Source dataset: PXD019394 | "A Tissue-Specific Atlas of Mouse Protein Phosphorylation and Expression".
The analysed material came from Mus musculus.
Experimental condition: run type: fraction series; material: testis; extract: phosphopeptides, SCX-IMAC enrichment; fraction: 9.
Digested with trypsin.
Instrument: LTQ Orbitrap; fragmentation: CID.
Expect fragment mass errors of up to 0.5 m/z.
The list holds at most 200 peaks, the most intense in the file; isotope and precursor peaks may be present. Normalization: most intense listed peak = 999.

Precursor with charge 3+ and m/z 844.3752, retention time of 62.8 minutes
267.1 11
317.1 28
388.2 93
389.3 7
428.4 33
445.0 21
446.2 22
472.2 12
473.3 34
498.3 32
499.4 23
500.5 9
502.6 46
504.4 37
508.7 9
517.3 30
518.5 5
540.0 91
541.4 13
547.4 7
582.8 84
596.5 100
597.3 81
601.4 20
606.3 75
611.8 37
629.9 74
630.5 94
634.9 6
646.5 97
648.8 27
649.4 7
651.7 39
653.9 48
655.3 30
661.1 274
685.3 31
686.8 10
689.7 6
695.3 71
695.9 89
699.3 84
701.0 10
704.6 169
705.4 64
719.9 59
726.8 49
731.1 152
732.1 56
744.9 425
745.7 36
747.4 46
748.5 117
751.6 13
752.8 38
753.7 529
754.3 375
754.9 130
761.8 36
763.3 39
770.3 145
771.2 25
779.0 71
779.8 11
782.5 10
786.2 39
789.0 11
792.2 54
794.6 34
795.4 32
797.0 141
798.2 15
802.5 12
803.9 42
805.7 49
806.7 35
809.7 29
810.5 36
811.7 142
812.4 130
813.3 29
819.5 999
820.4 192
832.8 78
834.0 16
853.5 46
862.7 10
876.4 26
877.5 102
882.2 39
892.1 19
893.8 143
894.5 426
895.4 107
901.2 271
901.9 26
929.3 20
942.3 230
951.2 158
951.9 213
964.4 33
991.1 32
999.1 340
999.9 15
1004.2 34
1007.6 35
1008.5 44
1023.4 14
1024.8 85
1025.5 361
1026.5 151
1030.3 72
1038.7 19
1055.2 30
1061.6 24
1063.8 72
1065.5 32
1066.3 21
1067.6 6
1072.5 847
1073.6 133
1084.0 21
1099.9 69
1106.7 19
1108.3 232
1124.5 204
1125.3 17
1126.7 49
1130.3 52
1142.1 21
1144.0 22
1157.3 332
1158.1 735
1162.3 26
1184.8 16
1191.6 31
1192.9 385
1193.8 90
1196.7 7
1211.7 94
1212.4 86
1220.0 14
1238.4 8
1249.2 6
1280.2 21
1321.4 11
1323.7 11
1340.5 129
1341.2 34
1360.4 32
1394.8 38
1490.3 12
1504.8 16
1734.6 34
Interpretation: KRQSS(+79.97)ES(+79.97)DIESVMYTIEAVAK (less likely); KRQS(+79.97)SES(+79.97)DIESVMYTIEAVAK (less likely); KRQS(+79.97)S(+79.97)ESDIESVMYTIEAVAK (less likely)
The doubt is over which residue is modified.
Source protein: HMG box transcription factor BBX (Bbx, Q8VBW5) | Species: Mus musculus | Observed mass: 2530.104 Da
Identified fragments under the best match: 819.5 [b13 2+] | 1072.5 [b17 2+] | 753.7 [b12 2+] | 894.5 [y8] | 744.9 [b12-H2O 2+] | 1192.9 [b20 2+] | 1025.5 [y9] | 999.1 [b16-H2O 2+] | 1157.3 [b19 2+] | 661.1 [b10 2+] | 901.2 [b14 2+] | 1108.3 [b18 2+ or b19-H3PO4 2+] | 942.3 [b15-H2O 2+] | 1124.5 [y10] | 704.6 [b11 2+ or b12-H3PO4 2+] | 951.2 [b15 2+] | 1026.5 [y9 isotope] | 770.3 [b13-H3PO4 2+] | 811.7 [prec-H3PO4 3+] | 1340.5 [y12] | 895.4 [y8 isotope] | 877.5 [y8-NH3] | 596.5 [b9 2+] | 630.5 [y6] | 1211.7 [y11] | 388.2 [y4] | 540.0 [b8 2+] | 606.3 [y11 2+] | 611.8 [b10-H3PO4 2+] | 517.3 [y5] | 655.3 [b11-H3PO4 2+] | 317.1 [y3] | 1144.0 [b20-H3PO4 2+] | 389.3 [y4 isotope]